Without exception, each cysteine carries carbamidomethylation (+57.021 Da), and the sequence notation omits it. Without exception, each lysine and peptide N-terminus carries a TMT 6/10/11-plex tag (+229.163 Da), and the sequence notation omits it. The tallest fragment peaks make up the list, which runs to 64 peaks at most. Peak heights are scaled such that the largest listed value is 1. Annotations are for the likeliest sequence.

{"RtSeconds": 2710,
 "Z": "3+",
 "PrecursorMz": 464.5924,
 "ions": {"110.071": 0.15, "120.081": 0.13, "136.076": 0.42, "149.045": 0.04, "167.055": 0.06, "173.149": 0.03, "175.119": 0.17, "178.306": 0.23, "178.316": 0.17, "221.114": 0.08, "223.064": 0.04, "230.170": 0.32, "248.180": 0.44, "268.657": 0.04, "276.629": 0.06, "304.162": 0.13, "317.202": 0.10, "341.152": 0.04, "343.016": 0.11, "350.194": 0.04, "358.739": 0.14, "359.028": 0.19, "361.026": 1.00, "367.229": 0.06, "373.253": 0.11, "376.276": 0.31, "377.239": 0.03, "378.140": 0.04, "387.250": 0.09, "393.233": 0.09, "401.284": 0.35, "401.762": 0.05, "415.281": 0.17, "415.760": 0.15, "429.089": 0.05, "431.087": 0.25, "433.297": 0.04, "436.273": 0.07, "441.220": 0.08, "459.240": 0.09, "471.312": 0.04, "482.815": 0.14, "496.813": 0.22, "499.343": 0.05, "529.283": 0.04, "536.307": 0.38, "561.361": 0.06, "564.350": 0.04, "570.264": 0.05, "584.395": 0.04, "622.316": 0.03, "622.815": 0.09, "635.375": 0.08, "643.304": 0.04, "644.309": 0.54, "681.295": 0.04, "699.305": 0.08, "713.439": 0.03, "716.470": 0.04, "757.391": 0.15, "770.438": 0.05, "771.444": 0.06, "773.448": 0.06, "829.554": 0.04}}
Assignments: y1 +K 376.276; y2 +C 536.307; y2^2 268.657; y3 +V 635.375; b1 +S 317.202; b3 +PD 529.283; b4 +D 644.309; b5 +I 757.391; cleaved tag 230.170
Assignment: SPDDIVCK
Conf.: 98%
PTMs: only the fixed ones
Formula: C54[13C]8H104N12[15N]2O19S
Mass error: +1.6 ppm
Share of listed intensity explained: 23%
Bonds covered: 6 of 7
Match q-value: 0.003
Precursor neutral mass: 1390.755 Da

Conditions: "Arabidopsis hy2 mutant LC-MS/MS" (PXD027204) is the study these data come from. Sample: Arabidopsis thaliana. Recorded for this sample: strain: Col-4; material: seedlings; genotype: wild type; medium: half-strength Murashige and Skoog, 1% sucrose, agar; fraction: 5. Digested with trypsin. MS instrument: Orbitrap Fusion Lumos | fragmentation: HCD.